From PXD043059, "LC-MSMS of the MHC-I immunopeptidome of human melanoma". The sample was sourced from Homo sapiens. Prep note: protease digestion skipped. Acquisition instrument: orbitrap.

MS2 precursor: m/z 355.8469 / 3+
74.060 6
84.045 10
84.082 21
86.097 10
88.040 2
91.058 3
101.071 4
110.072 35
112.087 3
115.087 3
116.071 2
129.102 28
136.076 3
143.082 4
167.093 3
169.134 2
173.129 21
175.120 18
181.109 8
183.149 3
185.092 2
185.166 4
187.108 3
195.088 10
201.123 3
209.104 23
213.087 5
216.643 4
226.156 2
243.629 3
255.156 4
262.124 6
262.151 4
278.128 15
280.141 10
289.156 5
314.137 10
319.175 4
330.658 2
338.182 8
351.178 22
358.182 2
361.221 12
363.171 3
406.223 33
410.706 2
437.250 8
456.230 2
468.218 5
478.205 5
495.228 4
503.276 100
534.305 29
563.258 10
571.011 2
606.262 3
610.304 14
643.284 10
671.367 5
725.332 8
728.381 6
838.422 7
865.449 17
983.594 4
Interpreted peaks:
* 175.120 = y1
* 278.128 = y2
* 406.223 = y3
* 503.276 = y4
* 358.182 = y6(2+)
* 209.104 = b2
* 280.141 = b3
* 351.178 = b4
* 563.258 = b6
* 330.658 = b7(2+)
* 243.629 = y4-NH3(2+)
* 181.109 = a2
* 115.087 = int AA-CO
* 143.082 = int AA
* 185.092 = int PD-CO
* 213.087 = int PD
* 226.156 = int PK
* 84.082 = imm K-NH3
* 88.040 = imm D
* 110.072 = imm H
* 112.087 = imm R-NH3
Possible peptides: {"HAAAPDPKCR": "99%"}
Mods: none
Chemical formula: C44H72N16O13S
Monoisotopic mass: 1064.5185 Da
Intensity explained: 51%
Bonds covered: 7 of 9
Source protein: E3 ubiquitin-protein ligase RNF19B (RNF19B, Q6ZMZ0)
Protein positions: 16-25
Taxon: Homo sapiens
Order not shown by the fragments: H1-A2, P5-D6